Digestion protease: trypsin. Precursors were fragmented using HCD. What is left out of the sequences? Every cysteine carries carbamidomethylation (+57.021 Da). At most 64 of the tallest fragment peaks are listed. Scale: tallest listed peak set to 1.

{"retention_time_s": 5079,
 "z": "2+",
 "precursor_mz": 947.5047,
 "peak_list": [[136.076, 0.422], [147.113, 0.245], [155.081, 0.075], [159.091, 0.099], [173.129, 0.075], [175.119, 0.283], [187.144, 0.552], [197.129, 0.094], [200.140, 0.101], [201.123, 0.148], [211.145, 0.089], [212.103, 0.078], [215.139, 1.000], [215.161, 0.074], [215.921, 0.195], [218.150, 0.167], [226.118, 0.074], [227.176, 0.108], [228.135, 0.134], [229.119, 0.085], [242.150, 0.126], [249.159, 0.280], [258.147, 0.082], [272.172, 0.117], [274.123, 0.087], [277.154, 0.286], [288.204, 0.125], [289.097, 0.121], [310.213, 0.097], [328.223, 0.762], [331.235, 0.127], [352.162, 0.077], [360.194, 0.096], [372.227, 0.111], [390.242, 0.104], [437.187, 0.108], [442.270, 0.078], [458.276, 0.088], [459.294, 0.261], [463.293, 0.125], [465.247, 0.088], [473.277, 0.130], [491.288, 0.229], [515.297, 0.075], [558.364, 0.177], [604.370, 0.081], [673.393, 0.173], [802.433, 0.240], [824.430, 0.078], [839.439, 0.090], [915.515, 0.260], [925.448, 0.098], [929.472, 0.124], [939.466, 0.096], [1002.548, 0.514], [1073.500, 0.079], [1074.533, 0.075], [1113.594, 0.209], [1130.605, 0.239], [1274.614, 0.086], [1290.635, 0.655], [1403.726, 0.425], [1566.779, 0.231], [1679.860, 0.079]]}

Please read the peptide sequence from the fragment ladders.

From precursor m/z 947.5047 and charge 2+, the neutral mass comes to 1892.995 Da.

The y ladder begins at 19.018 (water plus a proton) and is read from the C-terminus:
y1 147.113: +128.095 = K
y2 218.150: +71.037 = A
y3 331.235: +113.085 = L/I
y4 459.294: +128.059 = Q
y5 558.364: +99.070 = V
y6 673.393: +115.029 = D
y7 802.433: +129.040 = E
y8 915.515: +113.082 = L/I
y9 1002.548: +87.033 = S
y10 1130.605: +128.057 = Q
y11 1290.635: +160.030 = C(+57.02)
y12 1403.726: +113.091 = L/I
y13 1566.779: +163.053 = Y
y14 1679.860: +113.081 = L/I
Mass difference, last y ion to MH+: 214.14 = possibly L/I + T (order not shown)

Series: b; read from: N-terminus; start: a proton (1.007):
b2 215.139: +214.132 = possibly L/I + T (order not shown)
b3 328.223: +113.084 = L/I
b4 491.288: +163.065 = Y
b5 604.370: +113.082 = L/I

Putting the steps together: <214.132>LYLCQSLEDVQLAK. This is not a full sequence. Mass does not tell L from I, so L stands for either.

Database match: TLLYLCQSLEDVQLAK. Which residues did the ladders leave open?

Gap 214.132 -> TL (214.132)
Whole peptide: calculated 1892.992 Da, measured 1892.995.

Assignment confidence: almost certain
Labelled peaks:
136.076 imm. Y
147.113 y1
187.144 a2
197.129 b2-H2O
200.140 y2-H2O
201.123 y2-NH3
215.139 b2
218.150 y2
227.176 int LL
228.135 int VQ
242.150 int QL
249.159 int LY-CO
274.123 int LC
277.154 int LY
289.097 int CQ
310.213 b3-H2O
328.223 b3
331.235 y3
390.242 int LLY
437.187 int YLC
442.270 y4-NH3
459.294 y4
463.293 a4
473.277 b4-H2O
491.288 b4
558.364 y5
604.370 b5
673.393 y6
802.433 y7
915.515 y8
1002.548 y9
1113.594 y10-NH3
1130.605 y10
1290.635 y11
1403.726 y12
1566.779 y13
1679.860 y14